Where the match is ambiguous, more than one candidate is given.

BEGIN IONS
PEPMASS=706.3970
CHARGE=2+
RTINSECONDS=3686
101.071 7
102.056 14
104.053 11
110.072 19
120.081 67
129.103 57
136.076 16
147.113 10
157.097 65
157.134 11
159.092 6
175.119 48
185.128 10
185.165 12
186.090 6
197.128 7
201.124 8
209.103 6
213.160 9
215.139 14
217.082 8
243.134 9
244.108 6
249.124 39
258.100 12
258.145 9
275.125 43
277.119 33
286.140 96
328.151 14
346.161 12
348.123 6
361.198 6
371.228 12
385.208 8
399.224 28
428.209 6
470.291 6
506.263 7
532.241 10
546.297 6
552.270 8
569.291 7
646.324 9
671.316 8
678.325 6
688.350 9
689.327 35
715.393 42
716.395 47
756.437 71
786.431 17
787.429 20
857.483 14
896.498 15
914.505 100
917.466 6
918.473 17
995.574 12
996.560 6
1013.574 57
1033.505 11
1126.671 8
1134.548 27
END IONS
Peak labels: 175.12 is y1+, 546.30 is y5+, 756.44 is y7+, 857.48 is y8+, 914.51 is y9+, 1013.57 is y10+, 157.10 is b2+, 286.14 is b3+, 399.22 is b4+, 896.50 is y9-H2O+, 129.10 is a2+, 258.15 is a3+, 371.23 is a4+, 185.17 is int IV-CO, 201.12 is int LS, 213.16 is int IV, 215.14 is int EI-CO, 243.13 is int EI, 102.06 is E immonium
What it could be:
1. GVEIVGTPLSAVNR (prob. 99%)
Chemical formula: C61H106N18O20 | Calculated monoisotopic mass: 1410.7831 Da | Error: -2.6 ppm | Intensity explained: 48% | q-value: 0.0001 | Observed mass: 1410.779 Da | Order taken from the database: G1-V2, P8-L9, S10-N13

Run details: Organism: Myxococcus xanthus DK 1622. Recorded for this sample: strain: DK1622 derivative. For digestion, trypsin was used. The experiment used Q Exactive as its mass spectrometer.